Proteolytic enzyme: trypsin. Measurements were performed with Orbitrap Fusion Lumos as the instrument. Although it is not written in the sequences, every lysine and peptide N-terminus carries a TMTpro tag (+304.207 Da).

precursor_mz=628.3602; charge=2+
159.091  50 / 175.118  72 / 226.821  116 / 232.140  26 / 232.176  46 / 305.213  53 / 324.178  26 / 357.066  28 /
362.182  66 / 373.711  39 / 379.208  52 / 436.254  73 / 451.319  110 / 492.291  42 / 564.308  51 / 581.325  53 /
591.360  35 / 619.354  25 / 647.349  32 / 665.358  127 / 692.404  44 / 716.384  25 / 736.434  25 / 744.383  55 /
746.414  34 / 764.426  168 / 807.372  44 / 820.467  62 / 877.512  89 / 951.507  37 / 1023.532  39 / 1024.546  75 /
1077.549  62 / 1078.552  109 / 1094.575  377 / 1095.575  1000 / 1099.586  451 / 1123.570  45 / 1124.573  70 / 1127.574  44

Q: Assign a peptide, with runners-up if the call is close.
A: MQTVIFGR, high

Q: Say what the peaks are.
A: [(175.118, "y_1 +R"), (232.140, "y_2 +G"), (379.208, "y_3 +F"), (492.291, "y_4 +I"), (591.360, "y_5 +V"), (692.404, "y_6 +T"), (820.467, "y_7 +Q"), (436.254, "b_1 +M"), (564.308, "b_2 +Q"), (665.358, "b_3 +T"), (764.426, "b_4 +V"), (877.512, "b_5 +I"), (362.182, "y_3-17"), (647.349, "b_3-18"), (746.414, "b_4-18"), (736.434, "a_4"), (619.354, "parent-18^2"), (305.213, "intact tag")]

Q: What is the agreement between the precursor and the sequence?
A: The calculated m/z equals 628.3612; accordingly, the error equals -1.6 ppm.

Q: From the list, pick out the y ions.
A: y1, y2, y3, y4, y5, y6 and y7.

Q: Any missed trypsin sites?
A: No site was missed.